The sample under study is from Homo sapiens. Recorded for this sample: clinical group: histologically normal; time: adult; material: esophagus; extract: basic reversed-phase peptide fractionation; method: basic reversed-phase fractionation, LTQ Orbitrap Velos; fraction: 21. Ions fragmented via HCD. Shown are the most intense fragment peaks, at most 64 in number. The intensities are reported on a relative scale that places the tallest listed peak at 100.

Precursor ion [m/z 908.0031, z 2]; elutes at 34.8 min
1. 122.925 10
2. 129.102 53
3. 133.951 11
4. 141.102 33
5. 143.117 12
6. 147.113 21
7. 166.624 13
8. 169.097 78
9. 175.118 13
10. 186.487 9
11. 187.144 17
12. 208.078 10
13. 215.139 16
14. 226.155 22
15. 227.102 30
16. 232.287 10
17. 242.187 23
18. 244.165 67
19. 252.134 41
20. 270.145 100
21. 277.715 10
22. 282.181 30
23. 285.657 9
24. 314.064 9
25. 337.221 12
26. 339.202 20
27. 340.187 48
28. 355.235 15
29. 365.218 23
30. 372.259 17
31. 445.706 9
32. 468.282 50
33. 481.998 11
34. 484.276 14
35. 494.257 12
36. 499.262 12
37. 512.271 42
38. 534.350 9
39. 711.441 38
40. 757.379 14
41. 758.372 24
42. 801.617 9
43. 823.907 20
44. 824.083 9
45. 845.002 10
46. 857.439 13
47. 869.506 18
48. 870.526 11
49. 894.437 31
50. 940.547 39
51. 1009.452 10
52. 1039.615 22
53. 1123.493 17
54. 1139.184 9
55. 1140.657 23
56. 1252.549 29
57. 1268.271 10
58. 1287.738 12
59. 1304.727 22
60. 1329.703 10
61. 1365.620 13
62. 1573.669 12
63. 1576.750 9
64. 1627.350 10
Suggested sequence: PATLEYTVAGTPELKPK
Conf.: 0.99
Other contenders: nothing close
Mods: none; Formula: C83H135N19O26; Calculated mass: 1813.9826 Da; Bond coverage: 11 of 16; Order taken from the database: P1-A2, L4-E5, G10-T11, P12-L14
Assignments: y1-18 = 129.102, a2 = 141.102, y1 = 147.113, b2 = 169.097, int(TL-28) = 187.144, int(TL) = 215.139, y2-18 = 226.155, int(PE) = 227.102, int(LK) = 242.187, y2 = 244.165, b3-18 = 252.134, b3 = 270.145, int(PEL) = 340.187, y3-17 = 355.235, b4-18 = 365.218, y3 = 372.259, int(PELK) = 468.282, a5 = 484.276, b5-18 = 494.257, b5 = 512.271, y6 = 711.441, b7-18 = 758.372, b8-18 = 857.439, y8 = 869.506, y9 = 940.547, y10 = 1039.615, y11 = 1140.657